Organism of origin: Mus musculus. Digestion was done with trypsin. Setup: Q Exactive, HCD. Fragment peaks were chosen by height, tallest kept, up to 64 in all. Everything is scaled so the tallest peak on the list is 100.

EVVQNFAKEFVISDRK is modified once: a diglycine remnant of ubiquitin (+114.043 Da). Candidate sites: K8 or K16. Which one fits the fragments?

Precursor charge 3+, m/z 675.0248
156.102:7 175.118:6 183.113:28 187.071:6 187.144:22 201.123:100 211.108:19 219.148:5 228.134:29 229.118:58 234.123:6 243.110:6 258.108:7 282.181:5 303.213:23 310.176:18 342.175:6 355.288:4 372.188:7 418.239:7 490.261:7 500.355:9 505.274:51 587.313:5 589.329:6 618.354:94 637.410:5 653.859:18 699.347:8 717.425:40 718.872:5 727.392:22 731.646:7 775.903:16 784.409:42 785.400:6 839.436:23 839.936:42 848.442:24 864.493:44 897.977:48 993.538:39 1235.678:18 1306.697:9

What is seen for y4 at 505.274, y5 at 618.354 and y7 at 864.493 fits K8 and does not fit K16. The peptide is EVVQNFAK[GG]EFVISDRK, with the modification on K8.

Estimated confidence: near certain
Fragment assignments: y2 at 303.213, y3 at 418.239, y4 at 505.274, y5 at 618.354, y6 at 717.425, y7 at 864.493, y8 at 993.538, y9 at 1235.678, y10 at 1306.697, y10(2+) at 653.859, y11(2+) at 727.392, y12(2+) at 784.409, y13(2+) at 848.442, y14(2+) at 897.977, b2 at 229.118, y11-NH3(2+) at 718.872, y12-NH3(2+) at 775.903, y13-H2O(2+) at 839.436, y13-NH3(2+) at 839.936, b2-H2O at 211.108, b3-H2O at 310.176, b6-H2O at 699.347, a2 at 201.123, internal VQ at 228.134, internal QN at 243.110, internal VQN at 342.175, internal K[GG]E at 372.188